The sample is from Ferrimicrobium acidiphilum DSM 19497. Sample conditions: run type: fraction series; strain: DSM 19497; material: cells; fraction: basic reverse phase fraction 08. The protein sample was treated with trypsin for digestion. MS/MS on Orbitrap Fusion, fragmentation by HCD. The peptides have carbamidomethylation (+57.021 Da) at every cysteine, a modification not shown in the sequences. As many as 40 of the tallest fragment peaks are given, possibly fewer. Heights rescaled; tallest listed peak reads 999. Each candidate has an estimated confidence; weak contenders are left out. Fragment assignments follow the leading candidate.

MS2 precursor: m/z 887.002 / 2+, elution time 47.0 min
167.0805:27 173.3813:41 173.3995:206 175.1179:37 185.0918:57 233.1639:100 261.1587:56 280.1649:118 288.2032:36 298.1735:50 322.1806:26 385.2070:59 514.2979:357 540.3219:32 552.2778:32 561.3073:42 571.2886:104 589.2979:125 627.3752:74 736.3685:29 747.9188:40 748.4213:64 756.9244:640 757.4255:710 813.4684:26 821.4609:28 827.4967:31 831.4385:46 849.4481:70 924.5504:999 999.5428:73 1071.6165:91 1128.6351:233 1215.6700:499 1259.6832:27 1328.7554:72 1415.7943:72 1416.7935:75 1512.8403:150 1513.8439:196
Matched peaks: 924.5504 (y8) | 757.4255 (y14^2+ iso1) | 756.9244 (y14^2+) | 1215.6700 (y11) | 514.2979 (y4) | 1128.6351 (y10) | 1513.8439 (y14 iso1) | 1512.8403 (y14) | 589.2979 (int. PSISGF) | 280.1649 (int. LPS-H2O) | 233.1639 (a2) | 1071.6165 (y9) | 1416.7935 (y13 iso1) | 627.3752 (y5) | 1328.7554 (y12) | 1415.7943 (y13) | 849.4481 (b8) | 748.4213 (y14-H2O^2+ iso1) | 385.2070 (int. PSIS) | 185.0918 (int. PS) | 261.1587 (b2) | 298.1735 (int. LPS) | 831.4385 (b8-H2O) | 747.9188 (y14-H2O^2+) | 175.1179 (y1) | 288.2032 (y2) | 540.3219 (b5-H2O) | 827.4967 (y7) | 167.0805 (int. PS-H2O) | 813.4684 (y15^2+)
Possible sequences:
- FLPSISGFPSLIPEIR - 99%
Modifications: none
Elemental formula: C85H133N19O22
Matched intensity: 89%
Cleavages seen: 13 of 15
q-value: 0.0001
From protein: Leucine/isoleucine/valine transporter permease subunit (FEAC_21670, A0A0D8FSG0)
Position in protein: 273-288
Taxon: Ferrimicrobium acidiphilum
Order not shown by the fragments: S10-L11, P13-E14